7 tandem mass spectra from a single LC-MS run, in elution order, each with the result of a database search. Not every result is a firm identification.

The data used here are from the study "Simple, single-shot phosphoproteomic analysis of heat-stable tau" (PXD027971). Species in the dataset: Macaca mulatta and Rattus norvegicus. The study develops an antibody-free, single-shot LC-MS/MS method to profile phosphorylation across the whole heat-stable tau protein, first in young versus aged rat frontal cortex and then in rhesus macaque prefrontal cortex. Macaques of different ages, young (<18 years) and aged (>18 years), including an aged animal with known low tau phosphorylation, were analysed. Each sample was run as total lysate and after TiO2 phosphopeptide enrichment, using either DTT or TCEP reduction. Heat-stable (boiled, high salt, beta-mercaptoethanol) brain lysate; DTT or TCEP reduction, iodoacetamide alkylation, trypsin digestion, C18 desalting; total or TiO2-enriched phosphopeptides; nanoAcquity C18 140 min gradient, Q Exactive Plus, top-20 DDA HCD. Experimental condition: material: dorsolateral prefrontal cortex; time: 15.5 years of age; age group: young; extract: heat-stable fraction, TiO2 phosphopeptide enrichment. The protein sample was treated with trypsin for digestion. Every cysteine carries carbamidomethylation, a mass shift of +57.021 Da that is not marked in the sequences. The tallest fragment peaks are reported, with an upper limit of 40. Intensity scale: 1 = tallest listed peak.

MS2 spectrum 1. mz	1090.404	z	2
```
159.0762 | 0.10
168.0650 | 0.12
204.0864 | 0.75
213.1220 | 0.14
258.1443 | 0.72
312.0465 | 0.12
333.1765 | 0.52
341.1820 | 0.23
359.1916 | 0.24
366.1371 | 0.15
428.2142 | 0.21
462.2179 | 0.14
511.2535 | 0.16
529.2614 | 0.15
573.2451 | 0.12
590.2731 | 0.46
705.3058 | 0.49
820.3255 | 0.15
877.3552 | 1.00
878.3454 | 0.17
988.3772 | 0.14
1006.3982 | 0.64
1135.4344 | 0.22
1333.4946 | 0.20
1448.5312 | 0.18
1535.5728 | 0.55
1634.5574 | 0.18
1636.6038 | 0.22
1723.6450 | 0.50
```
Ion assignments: b(2)+ (159.0762), b(3)+ (258.1443), y(3)+ (333.1765), b(4)-H2O+ (341.1820), b(4)+ (359.1916), b(5)-H2O+ (428.2142), y(4)+ (462.2179), b(6)-H2O+ (529.2614), y(5)-NH3+ (573.2451), y(5)+ (590.2731), y(6)+ (705.3058), y(7)+ (820.3255), y(8)+ (877.3552), y(9)-H2O+ (988.3772), y(9)+ (1006.3982), y(10)+ (1135.4344), y(12)-H3PO4+ (1333.4946), y(13)-H3PO4+ (1448.5312), y(14)-H3PO4+ (1535.5728), y(15)-H3PO4+ (1636.6038), y(16)-H3PO4+ (1723.6450)
Interpretation: TGVTSTSDS(+79.97)EEEGDDQEGEK
Confidence: probable, 95%
Residues the ladder does not order: T1-G2, S5-E10, G18-K20

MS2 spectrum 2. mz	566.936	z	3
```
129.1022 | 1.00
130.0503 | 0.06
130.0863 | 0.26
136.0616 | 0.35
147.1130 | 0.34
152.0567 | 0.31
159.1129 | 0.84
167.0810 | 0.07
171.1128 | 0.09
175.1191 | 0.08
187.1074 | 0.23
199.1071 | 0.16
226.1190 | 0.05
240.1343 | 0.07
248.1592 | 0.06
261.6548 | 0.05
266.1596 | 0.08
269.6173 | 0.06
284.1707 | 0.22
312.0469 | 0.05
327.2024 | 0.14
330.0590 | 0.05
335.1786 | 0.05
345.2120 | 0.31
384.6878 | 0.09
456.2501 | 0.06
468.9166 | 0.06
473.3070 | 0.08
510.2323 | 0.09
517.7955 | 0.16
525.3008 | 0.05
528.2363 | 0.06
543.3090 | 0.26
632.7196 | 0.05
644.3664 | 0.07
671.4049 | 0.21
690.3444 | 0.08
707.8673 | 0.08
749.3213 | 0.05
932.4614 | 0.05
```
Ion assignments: y(1)-H2O+ (129.1022), y(1)-NH3+ (130.0863), y(1)+ (147.1130), b(2)-NH3+ (199.1071), y(2)+ (248.1592), y(3)-H2O+ (327.2024), b(7)-H3PO4++ (335.1786), y(3)+ (345.2120), y(5)-H2O+ (525.3008), y(5)+ (543.3090), y(6)+ (644.3664), b(7)-H2O+ (749.3213), y(9)+ (932.4614)
Interpretation: KSVSS(+79.97)PTSSNTPTPTK
Confidence: uncertain, 60%
Also possible: KSVS(+79.97)SPTSSNTPTPTK (outside chance, 20%); KS(+79.97)VSSPTSSNTPTPTK (outside chance, 5%)

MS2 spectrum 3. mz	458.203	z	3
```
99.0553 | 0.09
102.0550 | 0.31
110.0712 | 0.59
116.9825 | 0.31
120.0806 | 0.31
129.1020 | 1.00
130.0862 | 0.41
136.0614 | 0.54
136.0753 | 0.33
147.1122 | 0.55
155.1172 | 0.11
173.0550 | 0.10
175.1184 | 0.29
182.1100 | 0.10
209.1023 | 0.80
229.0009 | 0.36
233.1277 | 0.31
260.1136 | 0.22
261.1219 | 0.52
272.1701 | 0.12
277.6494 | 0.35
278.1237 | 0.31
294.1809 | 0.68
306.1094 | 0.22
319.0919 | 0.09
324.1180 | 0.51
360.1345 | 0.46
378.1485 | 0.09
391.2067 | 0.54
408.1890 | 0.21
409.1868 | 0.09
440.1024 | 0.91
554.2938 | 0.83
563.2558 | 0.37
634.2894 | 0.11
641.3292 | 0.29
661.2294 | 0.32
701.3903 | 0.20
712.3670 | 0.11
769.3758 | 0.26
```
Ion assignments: Imm-H (110.0712), Imm-F (120.0806), y(1)-H2O+ (129.1020), y(1)-NH3+ (130.0862), Imm-Y (136.0753), y(1)+ (147.1122), internal DG (173.0550), b(2)+ (209.1023), internal PY-CO (233.1277), internal PY (261.1219), y(4)++ (277.6494), b(3)-H3PO4+ (278.1237), y(2)+ (294.1809), b(4)-H3PO4+ (391.2067), internal PYF (408.1890), y(4)+ (554.2938), b(6)-H3PO4+ (563.2558), b(7)-H3PO4+ (634.2894), y(5)+ (641.3292), b(6)+ (661.2294), y(6)+ (712.3670), y(7)+ (769.3758)
Interpretation: HAS(+79.97)LDGASPYFK
Confidence: secure, 99%
Residues the ladder does not order: H1-A2, S3-D5, P9-Y10

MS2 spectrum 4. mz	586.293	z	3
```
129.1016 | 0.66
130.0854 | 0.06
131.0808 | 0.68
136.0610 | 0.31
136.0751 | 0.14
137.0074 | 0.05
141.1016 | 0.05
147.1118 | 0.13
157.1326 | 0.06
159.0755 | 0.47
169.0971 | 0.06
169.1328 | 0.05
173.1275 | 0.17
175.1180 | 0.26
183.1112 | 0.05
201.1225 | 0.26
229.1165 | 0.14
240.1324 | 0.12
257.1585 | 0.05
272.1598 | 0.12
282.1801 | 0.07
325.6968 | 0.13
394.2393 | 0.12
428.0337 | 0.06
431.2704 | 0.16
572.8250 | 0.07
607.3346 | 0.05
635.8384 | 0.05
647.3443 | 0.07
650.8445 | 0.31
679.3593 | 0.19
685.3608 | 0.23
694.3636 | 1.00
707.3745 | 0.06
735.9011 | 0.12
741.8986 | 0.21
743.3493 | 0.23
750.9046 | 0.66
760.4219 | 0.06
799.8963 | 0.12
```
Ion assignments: a(2)+ (131.0808), b(2)+ (159.0755), internal LS-CO (173.1275), y(1)+ (175.1180), internal LS-H2O (183.1112), internal LS (201.1225), internal DL (229.1165), internal AGK (257.1585), b(3)+ (272.1598), y(4)+ (431.2704), y(10)++ (572.8250), y(11)-H3PO4++ (607.3346), y(6)+ (647.3443), y(12)-H3PO4++ (650.8445), y(13)-H3PO4++ (694.3636), y(13)++ (743.3493), y(14)-H3PO4++ (750.9046), y(7)+ (760.4219), y(14)++ (799.8963)
Interpretation: SALSSS(+79.97)LRDLSEAGKR
Confidence: probable, 95%
Residues the ladder does not order: S1-A2, S4-S6, L7-D9, S11-E12, A13-K15

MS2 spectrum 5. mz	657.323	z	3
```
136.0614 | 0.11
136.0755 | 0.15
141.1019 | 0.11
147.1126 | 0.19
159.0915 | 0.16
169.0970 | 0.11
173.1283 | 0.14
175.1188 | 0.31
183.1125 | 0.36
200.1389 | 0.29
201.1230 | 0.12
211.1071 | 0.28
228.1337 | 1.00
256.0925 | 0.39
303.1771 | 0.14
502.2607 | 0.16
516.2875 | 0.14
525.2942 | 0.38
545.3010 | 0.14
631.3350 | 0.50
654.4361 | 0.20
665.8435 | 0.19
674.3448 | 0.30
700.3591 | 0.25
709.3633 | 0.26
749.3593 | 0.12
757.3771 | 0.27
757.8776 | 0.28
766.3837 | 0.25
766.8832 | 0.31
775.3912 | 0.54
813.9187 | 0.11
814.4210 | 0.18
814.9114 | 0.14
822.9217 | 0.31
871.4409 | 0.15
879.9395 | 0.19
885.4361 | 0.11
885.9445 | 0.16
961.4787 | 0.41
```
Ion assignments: y(1)+ (175.1188), a(2)+ (200.1389), b(2)-NH3+ (211.1071), b(2)+ (228.1337), y(8)-H2O++ (516.2875), y(8)++ (525.2942), y(10)++ (631.3350), y(5)+ (654.4361), y(11)-H3PO4++ (665.8435), y(12)-H3PO4++ (709.3633), y(13)-H3PO4++ (766.3837), y(13)-H3PO4++ isotope (766.8832), y(14)-H3PO4++ (822.9217), y(15)-H3PO4++ (879.9395)
Interpretation: LNINSS(+79.97)PDEHEPLLRR
Confidence: secure, 98%
Residues the ladder does not order: L1-N2, I3-S6, P7-D8, E9-E11, P12-R15

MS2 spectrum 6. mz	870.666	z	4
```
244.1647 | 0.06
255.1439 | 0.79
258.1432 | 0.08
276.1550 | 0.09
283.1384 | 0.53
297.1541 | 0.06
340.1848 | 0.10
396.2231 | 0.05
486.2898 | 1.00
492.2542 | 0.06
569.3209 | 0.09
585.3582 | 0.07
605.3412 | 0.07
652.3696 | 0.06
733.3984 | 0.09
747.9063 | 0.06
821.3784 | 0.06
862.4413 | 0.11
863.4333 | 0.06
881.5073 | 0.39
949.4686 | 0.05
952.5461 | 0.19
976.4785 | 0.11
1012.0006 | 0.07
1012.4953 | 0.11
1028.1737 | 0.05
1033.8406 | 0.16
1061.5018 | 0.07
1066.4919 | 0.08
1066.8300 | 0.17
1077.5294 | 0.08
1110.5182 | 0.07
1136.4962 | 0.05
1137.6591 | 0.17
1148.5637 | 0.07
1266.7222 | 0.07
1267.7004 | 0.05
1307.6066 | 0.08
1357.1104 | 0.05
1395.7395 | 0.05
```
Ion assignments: a(4)+ (255.1439), y(2)-H2O+ (258.1432), y(2)+ (276.1550), b(4)+ (283.1384), internal APQ (297.1541), internal PLE (340.1848), internal PQAV (396.2231), y(4)+ (486.2898), internal PGLSH (492.2542), y(5)+ (585.3582), internal PGLSHL (605.3412), y(14)++ (747.9063), y(8)+ (881.5073), y(9)+ (952.5461), y(19)-H3PO4++ (976.4785), y(20)-H3PO4++ (1012.0006), y(20)-H3PO4++ isotope (1012.4953), y(30)+++ (1066.4919), y(30)+++ isotope (1066.8300), y(11)+ (1137.6591), y(13)+ (1395.7395)
Interpretation: GPGAPGLSHLQESQAGS(+79.97)DTDVEEGKAPQAVPLEK
Confidence: uncertain, 60%
Also possible: GPGAPGLSHLQESQAGSDT(+79.97)DVEEGKAPQAVPLEK (outside chance, 20%)

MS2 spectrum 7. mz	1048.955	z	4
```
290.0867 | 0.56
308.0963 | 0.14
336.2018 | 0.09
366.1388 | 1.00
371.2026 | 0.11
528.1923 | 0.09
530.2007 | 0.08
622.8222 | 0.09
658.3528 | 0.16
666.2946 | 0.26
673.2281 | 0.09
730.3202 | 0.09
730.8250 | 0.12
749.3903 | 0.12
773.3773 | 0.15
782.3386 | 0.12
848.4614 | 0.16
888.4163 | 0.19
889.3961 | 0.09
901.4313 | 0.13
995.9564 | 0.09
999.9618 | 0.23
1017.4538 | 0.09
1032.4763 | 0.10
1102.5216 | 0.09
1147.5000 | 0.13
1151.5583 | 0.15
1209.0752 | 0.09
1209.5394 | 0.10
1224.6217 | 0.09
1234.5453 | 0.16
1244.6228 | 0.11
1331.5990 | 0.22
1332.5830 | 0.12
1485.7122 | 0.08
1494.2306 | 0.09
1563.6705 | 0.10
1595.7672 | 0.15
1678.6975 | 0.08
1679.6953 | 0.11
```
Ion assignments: y(3)+ (371.2026), y(6)+ (658.3528), y(12)++ (666.2946), b(14)-NH3++ (730.3202), b(14)-NH3++ isotope (730.8250), y(7)+ (773.3773), y(14)-H3PO4++ (782.3386), y(16)-H3PO4++ (889.3961), y(8)+ (901.4313), b(19)++ (995.9564), y(9)+ (1032.4763), y(10)+ (1147.5000), b(23)++ (1209.0752), y(11)+ (1234.5453), y(12)+ (1331.5990), y(14)-H3PO4+ (1563.6705), y(15)-H3PO4+ (1678.6975), y(15)-H3PO4+ isotope (1679.6953)
Interpretation: QS(+79.97)PDHPTVGAGVLHITENGPTEVDYS(+79.97)PSDMQDSSLSHK
Confidence: favoured, 70%
Also possible: QSPDHPT(+79.97)VGAGVLHITENGPTEVDYS(+79.97)PSDMQDSSLSHK (outside chance, 10%); QSPDHPTVGAGVLHIT(+79.97)ENGPTEVDYS(+79.97)PSDMQDSSLSHK (outside chance, 5%)